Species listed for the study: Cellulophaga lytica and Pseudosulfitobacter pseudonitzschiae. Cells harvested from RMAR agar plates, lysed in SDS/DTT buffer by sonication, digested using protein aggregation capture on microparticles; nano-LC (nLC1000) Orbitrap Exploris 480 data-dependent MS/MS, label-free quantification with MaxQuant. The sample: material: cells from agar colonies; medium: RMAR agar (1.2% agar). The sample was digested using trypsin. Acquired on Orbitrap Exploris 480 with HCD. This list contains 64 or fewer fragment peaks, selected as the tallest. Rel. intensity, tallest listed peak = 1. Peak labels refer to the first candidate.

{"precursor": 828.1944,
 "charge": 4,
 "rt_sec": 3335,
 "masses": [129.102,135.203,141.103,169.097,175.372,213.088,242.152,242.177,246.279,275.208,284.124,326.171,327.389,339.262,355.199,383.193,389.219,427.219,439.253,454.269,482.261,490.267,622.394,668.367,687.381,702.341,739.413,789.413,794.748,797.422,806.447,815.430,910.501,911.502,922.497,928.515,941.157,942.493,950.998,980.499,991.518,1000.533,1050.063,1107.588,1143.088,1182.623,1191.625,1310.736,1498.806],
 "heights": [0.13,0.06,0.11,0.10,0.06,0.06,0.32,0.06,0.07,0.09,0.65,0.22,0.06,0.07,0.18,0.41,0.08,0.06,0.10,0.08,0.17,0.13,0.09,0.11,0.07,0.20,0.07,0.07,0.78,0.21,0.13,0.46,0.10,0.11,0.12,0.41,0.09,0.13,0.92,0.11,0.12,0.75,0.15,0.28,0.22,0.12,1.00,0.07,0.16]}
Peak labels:
  275.21 y2 +KK
  622.39 y5 +FSI
  980.50 y8 +END
  668.37 y11²⁺ +NIK
  1498.81 y12 +Y
  806.45 y13²⁺ +I
  922.50 y15²⁺ +TM
  951.00 y16²⁺ +G
  1000.53 y17²⁺ +V
  1050.06 y18²⁺ +V
  1107.59 y19²⁺ +D
  1143.09 y20²⁺ +A
  1191.63 y21²⁺ +P
  794.75 y21³⁺
  242.15 b2 +IQ
  389.22 b3 +F
  490.27 b4 +T
  702.34 b6 +PD
  815.43 b7 +L
  928.52 b8 +L
  129.10 y1-H2O
  942.49 y16-NH3²⁺
  991.52 y17-H2O²⁺
  1182.62 y21-H2O²⁺
  797.42 b7-H2O
  910.50 b8-H2O
  141.10 int. PA-CO
  169.10 int. PA
  213.09 int. PD
  284.12 int. PAD
  326.17 int. PDL
  383.19 int. PADV
  427.22 int. TPDL
  439.25 int. PDLL
  482.26 int. PADVV
  911.50 b8-H2O+i
Best match: IQFTPDLLPADVVGTMIYNIKENDFSIKK [confident]
PTMs: none | Monoisotopic mass: 3308.7367 Da | Share of listed intensity explained: 90% | Bonds covered: 18 of 28 | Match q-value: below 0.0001 | From protein: ATPase associated with various cellular activities AAA_3 (Celly_1139, F0RFL9) | Precursor neutral mass: 3308.748 Da